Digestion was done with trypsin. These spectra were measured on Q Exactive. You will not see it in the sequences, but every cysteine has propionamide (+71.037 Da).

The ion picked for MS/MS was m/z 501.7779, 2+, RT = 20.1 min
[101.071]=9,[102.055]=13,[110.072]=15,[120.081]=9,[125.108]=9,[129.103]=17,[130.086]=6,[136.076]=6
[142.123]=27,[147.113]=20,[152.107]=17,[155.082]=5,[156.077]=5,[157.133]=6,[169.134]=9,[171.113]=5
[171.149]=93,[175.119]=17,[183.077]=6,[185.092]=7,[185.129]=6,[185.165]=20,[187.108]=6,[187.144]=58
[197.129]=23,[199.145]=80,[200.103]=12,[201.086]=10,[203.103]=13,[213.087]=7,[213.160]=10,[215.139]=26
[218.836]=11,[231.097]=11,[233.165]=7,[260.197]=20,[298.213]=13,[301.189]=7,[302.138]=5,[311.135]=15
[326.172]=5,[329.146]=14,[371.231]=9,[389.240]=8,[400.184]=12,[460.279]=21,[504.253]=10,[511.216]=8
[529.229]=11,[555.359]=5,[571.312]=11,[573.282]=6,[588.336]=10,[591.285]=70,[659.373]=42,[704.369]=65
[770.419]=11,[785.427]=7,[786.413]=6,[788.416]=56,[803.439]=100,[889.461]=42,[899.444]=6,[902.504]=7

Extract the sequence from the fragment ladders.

Precursor: m/z 501.7779; charge: 2+; neutral mass: 1001.541 Da.

y ladder as read from the C-terminus, with water plus a proton (19.018) as the base:
y1 147.113: +128.095 = K
y2 260.197: +113.084 = L/I
y3 389.240: +129.043 = E
y4 460.279: +71.039 = A
y5 588.336: +128.057 = Q
y6 659.373: +71.037 = A
y7 788.416: +129.043 = E
y8 889.461: +101.045 = T
Difference between MH+ and the last y ion: 113.09 = L/I

The peptide matched here is LTEAQAELK; its mass is calculated as 1001.539 Da. These steps cannot tell L from I.

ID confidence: 99%
Matched peaks:
- 147.11: y1
- 260.20: y2
- 389.24: y3
- 460.28: y4
- 588.34: y5
- 659.37: y6
- 788.42: y7
- 889.46: y8
- 215.14: b2
- 129.10: y1-H2O
- 130.09: y1-NH3
- 371.23: y3-H2O
- 571.31: y5-NH3
- 197.13: b2-H2O
- 326.17: b3-H2O
- 187.14: a2
- 302.14: int. TEA
- 311.14: int. EAQ-H2O
- 329.15: int. EAQ
- 400.18: int. EAQA
- 101.07: Q immonium
- 102.06: E immonium
Probable co-eluting peptide: VVVLSNTNR, charge 2, m/z 501.29; its peaks: y1 175.12, b2 199.15, b3 298.21, y4 504.25, y5 591.29, y6 704.37, y7 803.44, y8 902.50